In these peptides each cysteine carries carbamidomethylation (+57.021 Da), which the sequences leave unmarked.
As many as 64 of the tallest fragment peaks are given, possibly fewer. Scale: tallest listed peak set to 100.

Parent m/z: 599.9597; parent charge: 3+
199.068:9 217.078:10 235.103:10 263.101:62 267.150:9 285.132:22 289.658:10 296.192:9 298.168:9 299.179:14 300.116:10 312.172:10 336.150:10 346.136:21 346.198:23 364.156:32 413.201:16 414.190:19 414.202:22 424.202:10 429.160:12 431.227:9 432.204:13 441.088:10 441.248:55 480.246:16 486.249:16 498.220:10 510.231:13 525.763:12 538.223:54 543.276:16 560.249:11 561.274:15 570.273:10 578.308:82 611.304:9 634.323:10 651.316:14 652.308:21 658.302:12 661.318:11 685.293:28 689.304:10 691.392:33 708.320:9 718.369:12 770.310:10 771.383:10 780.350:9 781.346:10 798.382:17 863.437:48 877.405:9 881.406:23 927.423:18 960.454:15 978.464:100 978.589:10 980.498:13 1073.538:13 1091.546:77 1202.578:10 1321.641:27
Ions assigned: 441.248 (y3), 578.308 (y4), 289.658 (y4++), 691.392 (y5), 346.198 (y5++), 863.437 (y7), 978.464 (y8), 1091.546 (y9), 1321.641 (y11), 661.318 (y11++), 263.101 (b2), 561.274 (y4-NH3), 960.454 (y8-H2O), 1073.538 (y9-H2O), 652.308 (y11-H2O++), 346.136 (b3-H2O), 689.304 (b6-H2O), 235.103 (a2), 336.150 (a3), 285.132 (int(HF)), 432.204 (int(HFF))
Likeliest peptide: FDTITEIDGDLHFFK [almost certain]
Calculated mass: 1796.8621 Da
Error: -2.7 ppm
Share of listed intensity explained: 53%
Backbone bonds with an ion: 8 of 14
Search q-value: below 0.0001
Neutral mass: 1796.857 Da
Residues the ladder does not order: F1-D2, T3-I4, T5-E6, G9-D10, F13-K15

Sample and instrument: Digest: trypsin. MS used: timsTOF Pro.